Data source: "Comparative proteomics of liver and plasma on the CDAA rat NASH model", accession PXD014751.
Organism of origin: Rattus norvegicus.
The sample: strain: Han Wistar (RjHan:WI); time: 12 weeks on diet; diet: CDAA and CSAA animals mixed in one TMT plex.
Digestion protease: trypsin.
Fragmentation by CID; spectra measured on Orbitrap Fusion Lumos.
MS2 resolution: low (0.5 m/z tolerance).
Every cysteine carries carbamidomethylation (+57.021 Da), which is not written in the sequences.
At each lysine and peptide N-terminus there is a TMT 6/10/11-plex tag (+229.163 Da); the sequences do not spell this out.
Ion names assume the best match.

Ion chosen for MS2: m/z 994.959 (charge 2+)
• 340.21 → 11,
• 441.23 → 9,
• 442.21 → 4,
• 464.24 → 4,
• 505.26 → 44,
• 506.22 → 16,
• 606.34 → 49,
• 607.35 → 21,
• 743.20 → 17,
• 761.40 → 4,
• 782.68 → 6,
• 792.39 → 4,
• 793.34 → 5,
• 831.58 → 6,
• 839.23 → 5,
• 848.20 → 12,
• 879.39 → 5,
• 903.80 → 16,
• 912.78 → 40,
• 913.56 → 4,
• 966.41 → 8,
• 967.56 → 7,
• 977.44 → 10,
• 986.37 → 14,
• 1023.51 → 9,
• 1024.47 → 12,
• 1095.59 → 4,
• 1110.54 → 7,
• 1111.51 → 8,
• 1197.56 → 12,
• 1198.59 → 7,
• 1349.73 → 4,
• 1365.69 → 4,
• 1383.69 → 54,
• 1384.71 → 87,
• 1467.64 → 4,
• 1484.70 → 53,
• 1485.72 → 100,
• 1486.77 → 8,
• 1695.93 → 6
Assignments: 505.26 y(4), 606.34 y(5), 792.39 y(6), 879.39 y(7), 966.41 y(8), 464.24 b(2), 761.40 b(5), 1023.51 b(7), 1110.54 b(8), 1197.56 b(9), 1383.69 b(10), 1484.70 b(11), 1095.59 y(9)-H2O, 1365.69 b(10)-H2O, 1467.64 b(11)-NH3, 506.22 y(4) M+1, 607.35 y(5) M+1, 1198.59 b(9) M+1
Candidate peptides:
1) SM(ox)PEADFSSWTPLEF (near certain, 99%)
Modifications: oxidation on M2
Calculated mass: 1987.9076 Da
Intensity explained: 44%
Bond coverage: 7 of 14
Source protein: Dihydropteridine reductase (Qdpr, P11348)
Protein's organism: Rattus norvegicus
Precursor neutral mass: 1987.903 Da
Cleavage: one end was not made by the enzyme
Order not fixed by the main ion series: S1-M2, P3-A5, D6-F7, P12-F15